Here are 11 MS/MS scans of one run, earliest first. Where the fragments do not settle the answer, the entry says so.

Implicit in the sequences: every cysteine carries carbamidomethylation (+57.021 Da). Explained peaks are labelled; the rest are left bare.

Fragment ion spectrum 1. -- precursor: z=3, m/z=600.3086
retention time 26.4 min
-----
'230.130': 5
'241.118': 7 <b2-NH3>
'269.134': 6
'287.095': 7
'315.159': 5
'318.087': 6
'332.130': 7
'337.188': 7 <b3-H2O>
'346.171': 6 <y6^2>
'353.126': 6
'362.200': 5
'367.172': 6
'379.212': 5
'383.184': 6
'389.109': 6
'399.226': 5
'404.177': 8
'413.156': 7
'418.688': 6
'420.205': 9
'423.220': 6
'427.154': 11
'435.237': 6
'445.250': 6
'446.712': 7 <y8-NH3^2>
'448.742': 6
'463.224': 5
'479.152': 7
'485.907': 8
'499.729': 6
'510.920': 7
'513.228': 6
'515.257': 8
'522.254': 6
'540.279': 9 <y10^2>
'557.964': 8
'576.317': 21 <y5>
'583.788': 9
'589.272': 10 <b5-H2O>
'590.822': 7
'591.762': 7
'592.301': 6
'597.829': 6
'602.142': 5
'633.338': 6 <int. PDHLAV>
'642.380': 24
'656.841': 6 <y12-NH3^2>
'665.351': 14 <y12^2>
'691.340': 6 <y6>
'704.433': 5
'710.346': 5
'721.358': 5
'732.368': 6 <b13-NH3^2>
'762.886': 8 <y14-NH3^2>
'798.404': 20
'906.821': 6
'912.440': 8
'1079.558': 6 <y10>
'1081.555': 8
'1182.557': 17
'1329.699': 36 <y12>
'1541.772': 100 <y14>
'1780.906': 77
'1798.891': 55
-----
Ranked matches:
1) EKPDHLAVAFDKEGSR | 0.90
Share of listed intensity explained: 35%
Backbone bonds with an ion: 5 of 15

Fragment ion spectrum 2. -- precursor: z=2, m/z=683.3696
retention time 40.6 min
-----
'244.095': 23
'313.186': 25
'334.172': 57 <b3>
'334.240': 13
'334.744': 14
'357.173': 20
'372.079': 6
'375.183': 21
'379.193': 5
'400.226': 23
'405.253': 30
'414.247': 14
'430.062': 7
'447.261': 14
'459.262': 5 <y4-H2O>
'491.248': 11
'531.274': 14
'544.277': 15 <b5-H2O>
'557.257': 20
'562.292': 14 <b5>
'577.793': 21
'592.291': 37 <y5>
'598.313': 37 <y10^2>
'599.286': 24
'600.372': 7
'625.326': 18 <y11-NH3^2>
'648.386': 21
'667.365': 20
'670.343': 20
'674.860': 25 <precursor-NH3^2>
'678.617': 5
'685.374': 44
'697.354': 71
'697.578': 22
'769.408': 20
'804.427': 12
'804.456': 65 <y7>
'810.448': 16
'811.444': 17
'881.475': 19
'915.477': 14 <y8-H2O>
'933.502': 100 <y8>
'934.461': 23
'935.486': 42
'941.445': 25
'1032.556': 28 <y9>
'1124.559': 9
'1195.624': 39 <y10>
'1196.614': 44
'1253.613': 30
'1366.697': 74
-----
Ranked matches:
1) VAYVELVDDSKK | 0.90
Share of listed intensity explained: 35%
Backbone bonds with an ion: 5 of 11

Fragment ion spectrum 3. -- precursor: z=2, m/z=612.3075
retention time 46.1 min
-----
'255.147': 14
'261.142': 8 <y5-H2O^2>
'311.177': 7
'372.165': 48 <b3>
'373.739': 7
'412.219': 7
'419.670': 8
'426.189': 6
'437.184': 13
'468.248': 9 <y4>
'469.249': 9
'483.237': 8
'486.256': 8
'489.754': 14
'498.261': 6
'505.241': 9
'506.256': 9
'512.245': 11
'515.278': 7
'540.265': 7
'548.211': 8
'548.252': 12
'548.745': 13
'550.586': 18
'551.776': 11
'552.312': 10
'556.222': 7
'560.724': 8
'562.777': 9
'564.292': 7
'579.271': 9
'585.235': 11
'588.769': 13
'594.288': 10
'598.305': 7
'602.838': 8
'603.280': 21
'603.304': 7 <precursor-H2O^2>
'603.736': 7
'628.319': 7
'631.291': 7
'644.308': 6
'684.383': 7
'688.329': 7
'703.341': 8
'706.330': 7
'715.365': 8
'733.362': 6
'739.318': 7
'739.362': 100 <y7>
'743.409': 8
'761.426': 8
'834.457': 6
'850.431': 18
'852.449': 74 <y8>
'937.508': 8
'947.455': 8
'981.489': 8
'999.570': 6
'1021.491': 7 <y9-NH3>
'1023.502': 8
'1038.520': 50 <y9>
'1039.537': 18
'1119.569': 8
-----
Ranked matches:
1) NAWIAEAGTYK | 0.90
Share of listed intensity explained: 37%
Backbone bonds with an ion: 4 of 10

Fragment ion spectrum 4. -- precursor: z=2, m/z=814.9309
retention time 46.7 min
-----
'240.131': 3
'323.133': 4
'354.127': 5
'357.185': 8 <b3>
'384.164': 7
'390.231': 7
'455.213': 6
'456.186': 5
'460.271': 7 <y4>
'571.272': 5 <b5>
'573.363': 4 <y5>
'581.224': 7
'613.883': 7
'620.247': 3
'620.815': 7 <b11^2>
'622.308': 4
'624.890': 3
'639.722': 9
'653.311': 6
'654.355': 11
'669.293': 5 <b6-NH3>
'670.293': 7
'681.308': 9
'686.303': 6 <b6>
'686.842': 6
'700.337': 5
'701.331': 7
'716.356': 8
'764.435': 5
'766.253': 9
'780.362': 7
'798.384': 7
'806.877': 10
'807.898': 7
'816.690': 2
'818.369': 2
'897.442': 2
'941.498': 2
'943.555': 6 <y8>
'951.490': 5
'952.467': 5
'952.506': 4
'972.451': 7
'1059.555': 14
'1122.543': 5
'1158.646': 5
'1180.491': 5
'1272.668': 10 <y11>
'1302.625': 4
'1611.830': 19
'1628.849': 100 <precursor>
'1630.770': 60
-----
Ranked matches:
1) NNKDVDQEIIAIEK | 0.90
Share of listed intensity explained: 33%
Backbone bonds with an ion: 6 of 13

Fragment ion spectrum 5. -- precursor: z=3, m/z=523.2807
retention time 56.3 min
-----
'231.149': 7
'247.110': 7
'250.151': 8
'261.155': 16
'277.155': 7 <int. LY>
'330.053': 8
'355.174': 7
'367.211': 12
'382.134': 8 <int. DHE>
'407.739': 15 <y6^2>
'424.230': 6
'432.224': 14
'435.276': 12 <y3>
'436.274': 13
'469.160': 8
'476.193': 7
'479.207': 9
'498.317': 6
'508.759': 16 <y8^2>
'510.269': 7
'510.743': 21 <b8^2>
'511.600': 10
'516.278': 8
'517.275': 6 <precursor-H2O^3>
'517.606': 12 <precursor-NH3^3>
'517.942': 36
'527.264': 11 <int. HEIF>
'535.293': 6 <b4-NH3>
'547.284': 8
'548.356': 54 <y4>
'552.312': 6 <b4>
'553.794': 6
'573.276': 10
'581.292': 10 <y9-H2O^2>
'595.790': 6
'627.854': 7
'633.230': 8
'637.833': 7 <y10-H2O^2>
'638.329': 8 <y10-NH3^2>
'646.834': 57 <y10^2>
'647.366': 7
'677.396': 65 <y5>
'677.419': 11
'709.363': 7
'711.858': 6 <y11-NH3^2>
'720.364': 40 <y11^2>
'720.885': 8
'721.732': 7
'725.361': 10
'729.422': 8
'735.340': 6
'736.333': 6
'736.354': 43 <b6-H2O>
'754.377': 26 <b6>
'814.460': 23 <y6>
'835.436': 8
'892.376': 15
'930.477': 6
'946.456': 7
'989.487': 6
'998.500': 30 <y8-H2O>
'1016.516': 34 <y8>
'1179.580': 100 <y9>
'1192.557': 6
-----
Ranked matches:
1) KFLYSDHEIFLR | 0.99
Share of listed intensity explained: 64%
Backbone bonds with an ion: 8 of 11

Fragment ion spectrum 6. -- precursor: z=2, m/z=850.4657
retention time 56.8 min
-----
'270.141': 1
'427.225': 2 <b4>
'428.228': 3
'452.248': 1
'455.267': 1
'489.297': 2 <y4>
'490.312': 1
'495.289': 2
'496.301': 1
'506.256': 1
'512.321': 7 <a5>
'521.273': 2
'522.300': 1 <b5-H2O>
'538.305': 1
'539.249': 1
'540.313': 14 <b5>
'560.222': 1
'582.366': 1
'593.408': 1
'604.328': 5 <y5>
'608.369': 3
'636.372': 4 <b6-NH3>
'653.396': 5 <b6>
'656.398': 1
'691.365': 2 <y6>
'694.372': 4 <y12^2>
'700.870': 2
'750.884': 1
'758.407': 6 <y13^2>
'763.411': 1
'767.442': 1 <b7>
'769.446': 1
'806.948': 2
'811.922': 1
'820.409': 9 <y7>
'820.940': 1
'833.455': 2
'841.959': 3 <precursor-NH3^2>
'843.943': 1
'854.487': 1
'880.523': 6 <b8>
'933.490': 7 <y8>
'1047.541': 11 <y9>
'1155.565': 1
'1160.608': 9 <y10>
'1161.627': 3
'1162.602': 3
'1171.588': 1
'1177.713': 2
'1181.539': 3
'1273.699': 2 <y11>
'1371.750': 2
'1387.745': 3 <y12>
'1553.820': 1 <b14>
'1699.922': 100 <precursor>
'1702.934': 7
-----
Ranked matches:
1) AIQNLINIESDDKVK | 0.99
Share of listed intensity explained: 78%
Backbone bonds with an ion: 11 of 14

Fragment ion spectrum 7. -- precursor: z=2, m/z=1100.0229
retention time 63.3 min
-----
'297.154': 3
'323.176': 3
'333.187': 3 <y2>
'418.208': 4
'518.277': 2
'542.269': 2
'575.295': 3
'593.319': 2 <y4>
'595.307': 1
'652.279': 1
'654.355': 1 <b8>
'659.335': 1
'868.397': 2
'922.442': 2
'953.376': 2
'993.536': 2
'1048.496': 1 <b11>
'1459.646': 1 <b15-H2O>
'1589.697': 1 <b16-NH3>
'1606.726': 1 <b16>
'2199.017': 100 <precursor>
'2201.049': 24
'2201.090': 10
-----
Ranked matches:
1) AGNGGIAISFCGKDEEPYWK | 0.60
2) something else | 0.40

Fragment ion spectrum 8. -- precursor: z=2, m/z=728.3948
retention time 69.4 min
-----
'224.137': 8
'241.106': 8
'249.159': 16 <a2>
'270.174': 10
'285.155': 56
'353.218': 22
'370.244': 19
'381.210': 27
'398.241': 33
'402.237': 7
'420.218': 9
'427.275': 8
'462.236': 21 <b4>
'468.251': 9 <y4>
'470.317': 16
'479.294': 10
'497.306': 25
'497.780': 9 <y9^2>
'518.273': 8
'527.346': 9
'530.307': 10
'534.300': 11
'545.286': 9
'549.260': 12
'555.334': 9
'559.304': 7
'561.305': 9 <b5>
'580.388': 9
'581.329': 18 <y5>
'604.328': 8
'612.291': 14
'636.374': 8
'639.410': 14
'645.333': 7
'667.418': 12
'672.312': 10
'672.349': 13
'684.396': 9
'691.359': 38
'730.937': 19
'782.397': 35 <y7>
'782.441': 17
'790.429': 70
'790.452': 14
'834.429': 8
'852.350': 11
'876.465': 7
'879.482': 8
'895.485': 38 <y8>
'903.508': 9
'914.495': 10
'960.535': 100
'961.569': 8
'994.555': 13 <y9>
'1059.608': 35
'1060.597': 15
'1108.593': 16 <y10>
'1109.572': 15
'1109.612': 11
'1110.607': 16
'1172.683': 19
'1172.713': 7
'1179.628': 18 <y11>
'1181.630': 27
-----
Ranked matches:
1) LYANVLSNLAYSK | 0.99
Share of listed intensity explained: 18%
Backbone bonds with an ion: 7 of 12
Probable second peptide in the scan: QGVIVGIVSQSLEK (2+), giving b3 285.155, b4 398.241, b5 497.306, y5 604.328, y6 691.359, y7 790.429, y8 903.508, y9 960.535, y10 1059.608, y11 1172.683

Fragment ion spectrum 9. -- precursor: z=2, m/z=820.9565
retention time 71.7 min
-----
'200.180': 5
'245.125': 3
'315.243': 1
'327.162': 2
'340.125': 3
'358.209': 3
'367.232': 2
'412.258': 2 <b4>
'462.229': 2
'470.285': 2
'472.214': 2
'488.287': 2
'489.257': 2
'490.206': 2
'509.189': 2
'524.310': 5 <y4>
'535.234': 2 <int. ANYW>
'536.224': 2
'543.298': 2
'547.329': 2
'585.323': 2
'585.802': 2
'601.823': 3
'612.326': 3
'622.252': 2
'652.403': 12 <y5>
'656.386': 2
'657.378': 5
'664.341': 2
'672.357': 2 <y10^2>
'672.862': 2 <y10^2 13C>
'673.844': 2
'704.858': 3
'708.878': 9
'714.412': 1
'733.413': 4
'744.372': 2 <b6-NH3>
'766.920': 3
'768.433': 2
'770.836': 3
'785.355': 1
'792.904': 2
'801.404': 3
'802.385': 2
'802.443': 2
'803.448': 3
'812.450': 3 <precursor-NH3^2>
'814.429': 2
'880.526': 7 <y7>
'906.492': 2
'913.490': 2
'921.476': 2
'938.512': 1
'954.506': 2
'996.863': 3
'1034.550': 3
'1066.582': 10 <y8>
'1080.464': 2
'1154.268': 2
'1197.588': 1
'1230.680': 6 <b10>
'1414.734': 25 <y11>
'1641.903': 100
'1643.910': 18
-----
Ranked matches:
1) IIANYWLDKIYTK | 0.99
Share of listed intensity explained: 24%
Backbone bonds with an ion: 8 of 12

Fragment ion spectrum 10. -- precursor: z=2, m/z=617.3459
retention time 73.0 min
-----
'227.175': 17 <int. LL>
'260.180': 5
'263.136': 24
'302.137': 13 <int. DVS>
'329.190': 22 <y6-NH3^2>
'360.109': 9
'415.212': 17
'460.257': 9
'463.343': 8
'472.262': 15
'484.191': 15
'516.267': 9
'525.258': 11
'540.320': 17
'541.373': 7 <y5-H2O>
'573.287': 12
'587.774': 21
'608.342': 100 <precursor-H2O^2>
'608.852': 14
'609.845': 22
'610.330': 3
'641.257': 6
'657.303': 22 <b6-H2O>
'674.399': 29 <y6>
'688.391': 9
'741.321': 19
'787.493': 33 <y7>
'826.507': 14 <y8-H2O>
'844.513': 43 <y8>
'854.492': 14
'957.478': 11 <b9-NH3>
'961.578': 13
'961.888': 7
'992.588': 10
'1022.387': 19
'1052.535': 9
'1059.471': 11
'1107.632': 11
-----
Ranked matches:
1) QNFGIDVSLLK | 0.90
Share of listed intensity explained: 48%
Backbone bonds with an ion: 3 of 10

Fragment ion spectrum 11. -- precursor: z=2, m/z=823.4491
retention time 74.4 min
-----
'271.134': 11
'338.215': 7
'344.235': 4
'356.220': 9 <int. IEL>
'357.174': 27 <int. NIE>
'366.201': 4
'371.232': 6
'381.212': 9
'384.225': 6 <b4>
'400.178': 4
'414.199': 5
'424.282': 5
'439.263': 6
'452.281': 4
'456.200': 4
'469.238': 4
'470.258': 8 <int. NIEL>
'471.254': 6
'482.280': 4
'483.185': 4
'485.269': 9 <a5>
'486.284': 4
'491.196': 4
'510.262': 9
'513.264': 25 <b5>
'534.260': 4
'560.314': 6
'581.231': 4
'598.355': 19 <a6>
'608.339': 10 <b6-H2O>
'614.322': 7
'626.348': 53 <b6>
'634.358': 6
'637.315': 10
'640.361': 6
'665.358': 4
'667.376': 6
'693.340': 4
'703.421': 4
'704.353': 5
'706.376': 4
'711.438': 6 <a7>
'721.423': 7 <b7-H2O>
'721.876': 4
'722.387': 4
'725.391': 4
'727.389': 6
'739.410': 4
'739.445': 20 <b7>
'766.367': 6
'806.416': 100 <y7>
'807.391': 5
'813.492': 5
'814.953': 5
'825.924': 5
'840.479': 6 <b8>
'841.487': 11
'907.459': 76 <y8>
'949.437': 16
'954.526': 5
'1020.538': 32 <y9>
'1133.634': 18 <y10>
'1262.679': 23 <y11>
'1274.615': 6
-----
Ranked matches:
1) GVNIELITPSVSNFR | 0.90
Share of listed intensity explained: 64%
Backbone bonds with an ion: 5 of 14

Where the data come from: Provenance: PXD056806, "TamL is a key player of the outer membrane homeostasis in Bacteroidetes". The sample was obtained from Flavobacterium johnsoniae. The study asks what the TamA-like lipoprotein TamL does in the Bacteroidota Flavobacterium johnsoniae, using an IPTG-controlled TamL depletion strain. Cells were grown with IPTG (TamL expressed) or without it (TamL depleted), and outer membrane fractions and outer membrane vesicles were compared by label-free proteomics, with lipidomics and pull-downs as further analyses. Cleaved with trypsin. MS instrument: timsTOF Pro.